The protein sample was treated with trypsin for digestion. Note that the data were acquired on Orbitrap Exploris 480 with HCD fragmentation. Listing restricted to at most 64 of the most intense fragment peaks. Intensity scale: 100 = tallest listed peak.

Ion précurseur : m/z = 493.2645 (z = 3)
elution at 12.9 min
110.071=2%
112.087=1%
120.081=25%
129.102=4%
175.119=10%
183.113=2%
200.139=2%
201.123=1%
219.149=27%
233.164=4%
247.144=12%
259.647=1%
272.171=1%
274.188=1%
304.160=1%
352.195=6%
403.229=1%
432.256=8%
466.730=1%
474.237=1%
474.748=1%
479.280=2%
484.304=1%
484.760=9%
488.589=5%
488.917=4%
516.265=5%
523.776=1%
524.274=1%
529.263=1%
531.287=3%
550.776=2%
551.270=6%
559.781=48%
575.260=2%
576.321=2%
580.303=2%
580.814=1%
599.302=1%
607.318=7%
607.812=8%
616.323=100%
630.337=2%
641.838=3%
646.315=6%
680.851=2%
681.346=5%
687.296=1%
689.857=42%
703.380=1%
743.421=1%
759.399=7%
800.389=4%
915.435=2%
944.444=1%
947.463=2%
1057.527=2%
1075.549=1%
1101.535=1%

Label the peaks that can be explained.
mz,ion
175.119,y1 +R
304.160,y2 +E
432.256,y3 +K
703.380,y5 +RD
352.195,y5++
466.730,y7++ +ND
516.265,y8++ +V
559.781,y9++ +S
616.323,y10++ +I
689.857,y11++ +F
247.144,b2 +VF
915.435,y7-NH3
1101.535,y9-NH3
550.776,y9-H2O++
551.270,y9-NH3++
607.318,y10-H2O++
607.812,y10-NH3++
680.851,y11-H2O++
681.346,y11-NH3++
219.149,a2
183.113,int. IS-H2O
201.123,int. IS
112.087,immonium R-NH3
120.081,immonium F

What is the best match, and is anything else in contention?
VFISVNDRDKER
Confidence: 99%
Close rivals: none

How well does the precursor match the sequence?
+2.1 ppm, based on a calculated m/z of 493.2634.

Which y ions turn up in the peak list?
y1, y2, y3, y5, y7, y8, y9, y10 and y11.

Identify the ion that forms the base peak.
The ion observed at m/z 616.323 is y10++. It represents the last 10 residues (ISVNDRDKER), charge 2+.

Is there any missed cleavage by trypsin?
2 altogether: after R8 and K10.